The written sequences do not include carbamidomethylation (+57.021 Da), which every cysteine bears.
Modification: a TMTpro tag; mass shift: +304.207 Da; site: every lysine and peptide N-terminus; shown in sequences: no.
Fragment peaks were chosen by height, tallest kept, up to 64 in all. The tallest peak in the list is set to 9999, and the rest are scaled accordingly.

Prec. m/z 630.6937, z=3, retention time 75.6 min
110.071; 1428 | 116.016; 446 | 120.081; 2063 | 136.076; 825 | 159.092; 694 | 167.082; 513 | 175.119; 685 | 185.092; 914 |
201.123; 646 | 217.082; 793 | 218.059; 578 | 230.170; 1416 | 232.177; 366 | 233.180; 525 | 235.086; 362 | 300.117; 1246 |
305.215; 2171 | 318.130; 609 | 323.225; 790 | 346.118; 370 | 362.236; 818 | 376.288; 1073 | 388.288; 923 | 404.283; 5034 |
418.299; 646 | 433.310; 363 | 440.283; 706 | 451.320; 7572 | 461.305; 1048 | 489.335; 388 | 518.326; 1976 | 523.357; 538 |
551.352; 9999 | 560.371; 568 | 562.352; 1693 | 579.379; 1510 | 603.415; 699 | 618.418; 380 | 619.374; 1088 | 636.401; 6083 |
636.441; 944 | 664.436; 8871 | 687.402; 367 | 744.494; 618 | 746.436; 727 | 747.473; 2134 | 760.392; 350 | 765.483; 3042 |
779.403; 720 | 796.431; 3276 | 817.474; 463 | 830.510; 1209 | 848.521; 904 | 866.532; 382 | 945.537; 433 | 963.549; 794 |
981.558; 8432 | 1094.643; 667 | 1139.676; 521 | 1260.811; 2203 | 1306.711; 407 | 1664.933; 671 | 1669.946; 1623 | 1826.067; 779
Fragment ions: 451.320 = y1+ +K, 579.379 = y2+ +Q, 636.401 = y3+ +G, 796.431 = y4+ +C, 404.283 = b1+ +V, 551.352 = b2+ +F, 664.436 = b3+ +I, 765.483 = b4+ +T, 866.532 = b5+ +T, 981.558 = b6+ +D, 1094.643 = b7+ +L, 433.310 = y1-H2O+, 562.352 = y2-NH3+, 619.374 = y3-NH3+, 779.403 = y4-NH3+, 747.473 = b4-H2O+, 848.521 = b5-H2O+, 963.549 = b6-H2O+, 376.288 = a1+, 523.357 = a2+, 636.441 = a3+, 945.537 = precursor++, 217.082 = TD internal, 218.059 = CG internal, 300.117 = TTD-H2O internal, 318.130 = TTD internal, 346.118 = CGQ internal, 120.081 = Imm-F, 305.215 = tag ion
Plausible peptides:
* VFITTDLCGQK (0.99)
Modified residues: only the fixed ones
Molecular formula: C72[13C]14H142N16[15N]4O24S
Explained intensity: 73%

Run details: The analysed material came from Rattus norvegicus. The sample: material: hippocampus; time: young adult (8 weeks old at start); tmt mix: ethanol gavage and water gavage rats; fraction: 14. Digestion: trypsin. Spectra were acquired on Q Exactive HF.